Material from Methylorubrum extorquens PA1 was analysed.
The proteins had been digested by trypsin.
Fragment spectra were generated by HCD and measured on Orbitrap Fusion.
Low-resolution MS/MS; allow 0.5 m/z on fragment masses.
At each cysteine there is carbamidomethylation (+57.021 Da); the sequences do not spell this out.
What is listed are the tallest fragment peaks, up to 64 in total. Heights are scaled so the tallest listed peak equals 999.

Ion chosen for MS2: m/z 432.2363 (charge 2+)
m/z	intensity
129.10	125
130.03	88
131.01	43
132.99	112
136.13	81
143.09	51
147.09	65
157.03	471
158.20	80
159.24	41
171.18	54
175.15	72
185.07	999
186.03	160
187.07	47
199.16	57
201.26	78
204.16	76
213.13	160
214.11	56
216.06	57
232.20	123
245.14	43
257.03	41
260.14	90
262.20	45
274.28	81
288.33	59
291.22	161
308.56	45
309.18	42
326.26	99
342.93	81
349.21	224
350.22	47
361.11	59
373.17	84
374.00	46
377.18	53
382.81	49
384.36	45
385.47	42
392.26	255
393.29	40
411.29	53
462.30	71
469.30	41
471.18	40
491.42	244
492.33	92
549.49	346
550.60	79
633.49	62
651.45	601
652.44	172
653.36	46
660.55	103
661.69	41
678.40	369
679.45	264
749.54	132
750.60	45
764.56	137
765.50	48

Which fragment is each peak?
147.09: y1
204.16: y2
291.22: y3
392.26: y4
491.42: y5
651.45: y6
326.26: y6^2
764.56: y7
213.13: b2
373.17: b3
660.55: b6
129.10: y1-H2O
274.28: y3-NH3
185.07: a2
393.29: y4 13C
492.33: y5 13C
652.44: y6 13C
661.69: b6 13C
765.50: y7 13C

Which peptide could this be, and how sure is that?
* VLCVTSGK	99%

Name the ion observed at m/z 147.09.
It is y1 at m/z 147.09: the last residue (K), charge 1+.

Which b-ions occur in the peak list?
b2, b3 and b6.